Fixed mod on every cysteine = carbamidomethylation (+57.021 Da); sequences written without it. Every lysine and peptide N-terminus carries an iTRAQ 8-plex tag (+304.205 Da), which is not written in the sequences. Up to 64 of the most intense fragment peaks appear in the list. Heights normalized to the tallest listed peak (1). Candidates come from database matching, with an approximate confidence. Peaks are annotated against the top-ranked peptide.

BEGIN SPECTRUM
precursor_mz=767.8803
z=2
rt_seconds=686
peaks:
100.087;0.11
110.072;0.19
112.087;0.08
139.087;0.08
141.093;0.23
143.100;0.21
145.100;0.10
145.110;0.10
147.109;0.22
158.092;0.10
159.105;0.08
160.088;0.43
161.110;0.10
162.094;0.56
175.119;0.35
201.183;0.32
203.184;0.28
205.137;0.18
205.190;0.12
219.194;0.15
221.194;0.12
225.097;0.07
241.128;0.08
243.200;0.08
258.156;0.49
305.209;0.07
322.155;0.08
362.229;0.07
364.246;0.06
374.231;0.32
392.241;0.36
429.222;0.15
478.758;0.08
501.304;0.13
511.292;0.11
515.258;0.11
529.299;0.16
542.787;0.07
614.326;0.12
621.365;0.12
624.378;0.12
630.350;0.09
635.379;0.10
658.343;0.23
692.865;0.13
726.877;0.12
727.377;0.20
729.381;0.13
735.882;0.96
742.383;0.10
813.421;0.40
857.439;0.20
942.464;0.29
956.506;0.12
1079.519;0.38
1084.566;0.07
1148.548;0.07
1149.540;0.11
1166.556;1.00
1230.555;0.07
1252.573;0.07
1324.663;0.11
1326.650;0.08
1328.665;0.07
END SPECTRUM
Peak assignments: {"735.88": "precursor-CH4SO++", "258.16": "y2-CH4SO", "813.42": "y7-CH4SO", "1079.52": "y9-CH4SO", "392.24": "b1", "175.12": "y1", "942.46": "y8-CH4SO", "658.34": "b3", "857.44": "b5", "110.07": "immonium H", "529.30": "b2", "429.22": "b5++", "729.38": "b4", "501.30": "a2", "614.33": "y5-CH4SO", "956.51": "b6", "515.26": "y4-CH4SO", "511.29": "b2-H2O", "158.09": "y1-NH3", "742.38": "y6-CH4SO", "630.35": "a3", "322.16": "y2", "112.09": "immonium R-NH3", "478.76": "b6++", "1084.57": "b7", "542.79": "b7++", "305.21": "cleaved tag", "364.25": "a1"}
Call: SHEAQVQEM(ox)R - 0.99
Calculated monoisotopic mass: 1533.7512 Da
Precursor error: -3.4 ppm
Matched intensity: 47%
Protein: Myosin-11 (MYH11, P35749)
Position in protein: 1189-1198
Measured neutral mass: 1533.746 Da
Order not shown by the fragments: none

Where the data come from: The biological source of the sample is Homo sapiens. Recorded for this sample: material: uterosacral ligament connective tissue. The peptides result from digestion with trypsin. Source instrument: Q Exactive.